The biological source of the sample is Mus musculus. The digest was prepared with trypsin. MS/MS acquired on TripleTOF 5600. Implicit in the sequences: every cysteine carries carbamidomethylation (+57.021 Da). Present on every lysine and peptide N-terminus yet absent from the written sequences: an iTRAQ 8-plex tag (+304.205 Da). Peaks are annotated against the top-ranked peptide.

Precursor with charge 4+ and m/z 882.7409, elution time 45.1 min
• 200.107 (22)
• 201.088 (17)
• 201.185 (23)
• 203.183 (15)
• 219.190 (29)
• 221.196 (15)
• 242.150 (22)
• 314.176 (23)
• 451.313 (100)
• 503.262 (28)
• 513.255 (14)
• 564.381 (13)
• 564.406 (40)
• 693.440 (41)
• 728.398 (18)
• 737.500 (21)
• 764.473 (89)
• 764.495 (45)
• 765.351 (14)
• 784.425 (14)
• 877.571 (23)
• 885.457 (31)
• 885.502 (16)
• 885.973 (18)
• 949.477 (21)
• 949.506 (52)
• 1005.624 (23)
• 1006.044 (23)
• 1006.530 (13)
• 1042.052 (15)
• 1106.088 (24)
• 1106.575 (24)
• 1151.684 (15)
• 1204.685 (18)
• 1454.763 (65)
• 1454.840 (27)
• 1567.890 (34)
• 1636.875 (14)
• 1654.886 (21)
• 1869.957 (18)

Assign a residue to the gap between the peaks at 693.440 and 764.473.
Taking the difference yields 71.033, in agreement with alanine (A), residue mass 71.037.

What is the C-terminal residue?
K (lysine).

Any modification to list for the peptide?
Nope.

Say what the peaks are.
y1 +K: 451.31
y2 +L: 564.41
y3 +E: 693.44
y4 +A: 764.47
y5 +I: 877.57
y6 +Q: 1005.62
b1 +K: 737.50
b5: 1151.68
b9: 1567.89
b10 +S: 1654.89
b11(2+) +D: 885.46
b12(2+) +Q: 949.51
b13(2+) +I: 1006.04
b15(2+) +AE: 1106.09
b10-H2O: 1636.88
internal-AE: 201.09
internal-QI: 242.15

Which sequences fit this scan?
1. KLEGDSTDLSDQIAELQAQIAELK (99%)

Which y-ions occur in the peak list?
y1, y2, y3, y4, y5 and y6.

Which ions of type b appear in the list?
b1, b5, b9, b10, b11, b12, b13 and b15.

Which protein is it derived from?
Myosin-9 (Myh9, Q8VDD5), residues 1052 to 1075.

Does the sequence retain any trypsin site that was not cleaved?
1, namely after K1.